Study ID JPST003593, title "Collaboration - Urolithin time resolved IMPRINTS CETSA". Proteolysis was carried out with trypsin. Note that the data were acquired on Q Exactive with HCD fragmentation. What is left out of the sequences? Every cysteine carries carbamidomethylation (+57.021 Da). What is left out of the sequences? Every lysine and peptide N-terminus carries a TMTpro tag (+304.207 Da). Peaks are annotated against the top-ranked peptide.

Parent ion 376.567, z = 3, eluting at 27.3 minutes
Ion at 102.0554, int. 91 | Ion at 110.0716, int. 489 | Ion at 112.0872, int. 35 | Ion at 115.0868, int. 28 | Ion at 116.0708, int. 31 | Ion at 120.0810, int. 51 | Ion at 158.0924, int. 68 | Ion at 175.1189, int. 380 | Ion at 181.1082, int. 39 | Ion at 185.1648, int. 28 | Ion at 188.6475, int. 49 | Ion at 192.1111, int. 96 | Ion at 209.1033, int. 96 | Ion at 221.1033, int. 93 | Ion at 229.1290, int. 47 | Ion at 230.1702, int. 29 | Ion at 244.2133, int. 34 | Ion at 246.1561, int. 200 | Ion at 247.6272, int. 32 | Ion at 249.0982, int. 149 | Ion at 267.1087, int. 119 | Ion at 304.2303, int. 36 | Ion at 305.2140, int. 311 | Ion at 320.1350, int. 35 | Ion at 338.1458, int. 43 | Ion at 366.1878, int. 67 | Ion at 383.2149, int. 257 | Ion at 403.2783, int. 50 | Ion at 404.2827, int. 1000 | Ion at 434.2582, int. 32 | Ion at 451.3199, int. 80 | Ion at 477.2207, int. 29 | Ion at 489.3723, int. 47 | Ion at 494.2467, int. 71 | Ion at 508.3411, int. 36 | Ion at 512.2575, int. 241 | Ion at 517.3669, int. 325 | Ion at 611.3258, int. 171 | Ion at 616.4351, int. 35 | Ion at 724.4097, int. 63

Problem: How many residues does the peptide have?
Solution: It has 7 residues.

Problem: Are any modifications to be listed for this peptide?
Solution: Modifications to report: none.

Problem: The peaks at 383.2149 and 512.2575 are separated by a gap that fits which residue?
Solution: gap=129.0426; residue=glutamate (E); residue mass=129.0426

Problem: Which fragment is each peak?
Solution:
ion	m/z
imm. E	102.06
imm. H	110.07
imm. R-NH3	112.09
y1-NH3	158.09
y1	175.12
int HA-CO	181.11
y3^2	192.11
int HA	209.10
y2-NH3	229.13
y2	246.16
y4-H2O^2	247.63
int EH-H2O	249.10
int EH	267.11
cleaved tag	305.21
int EHA-H2O	320.14
int EHA	338.15
y3-NH3	366.19
y3	383.21
b1	404.28
a2	489.37
y4-H2O	494.25
y4	512.26
b2	517.37
y5	611.33
b3	616.44
y6	724.41

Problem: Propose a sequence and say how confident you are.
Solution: VIVEHAR [secure]